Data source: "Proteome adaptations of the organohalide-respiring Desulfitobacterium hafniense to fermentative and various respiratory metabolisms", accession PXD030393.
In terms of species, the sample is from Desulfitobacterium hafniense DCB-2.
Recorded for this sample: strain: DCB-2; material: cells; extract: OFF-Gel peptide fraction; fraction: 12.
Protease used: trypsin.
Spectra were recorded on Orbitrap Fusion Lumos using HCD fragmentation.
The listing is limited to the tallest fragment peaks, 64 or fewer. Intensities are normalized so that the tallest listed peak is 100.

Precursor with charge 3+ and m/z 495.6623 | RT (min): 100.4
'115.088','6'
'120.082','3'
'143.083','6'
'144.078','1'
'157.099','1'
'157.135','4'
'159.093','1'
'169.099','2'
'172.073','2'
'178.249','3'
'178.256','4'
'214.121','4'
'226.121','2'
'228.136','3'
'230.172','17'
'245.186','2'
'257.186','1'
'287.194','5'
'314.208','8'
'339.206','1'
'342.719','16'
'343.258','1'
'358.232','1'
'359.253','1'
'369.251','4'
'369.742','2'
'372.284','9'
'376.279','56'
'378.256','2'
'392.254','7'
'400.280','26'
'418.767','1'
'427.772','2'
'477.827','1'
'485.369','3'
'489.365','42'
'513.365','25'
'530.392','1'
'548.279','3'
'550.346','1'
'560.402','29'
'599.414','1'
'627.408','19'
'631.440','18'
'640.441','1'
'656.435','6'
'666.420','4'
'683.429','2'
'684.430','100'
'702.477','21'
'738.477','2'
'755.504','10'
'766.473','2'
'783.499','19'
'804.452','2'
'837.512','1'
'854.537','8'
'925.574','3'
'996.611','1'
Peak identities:
376.279 → y1
489.365 → y2
245.186 → y2 2+
560.402 → y3
631.440 → y4
702.477 → y5
287.194 → b1
400.280 → b2
513.365 → b3
627.408 → b4
684.430 → b5
783.499 → b6
854.537 → b7
925.574 → b8
996.611 → b9
359.253 → y1-NH3
666.420 → b5-H2O
766.473 → b6-NH3
837.512 → b7-NH3
372.284 → a2
485.369 → a3
599.414 → a4
656.435 → a5
755.504 → a6
115.088 → int. AA-CO
143.083 → int. AA
144.078 → int. NG-CO
157.099 → int. GV
172.073 → int. NG
214.121 → int. AAA
228.136 → int. IN
230.172 → whole tag
Suggested sequence: [+229.1629]-GIINGVAAALK[+229.1629]
Estimated confidence: 99%
Mods: a TMT 6/10/11-plex tag on the N-terminus and a TMT 6/10/11-plex tag on K11 | Formula: C62[13C]8H123N15[15N]2O17 | Precursor mass error: +10.7 ppm | Intensity explained: 85% | Bond coverage: 10 of 10 | Species: Desulfitobacterium hafniense | Neutral mass: 1483.965 Da | Order taken from the database: none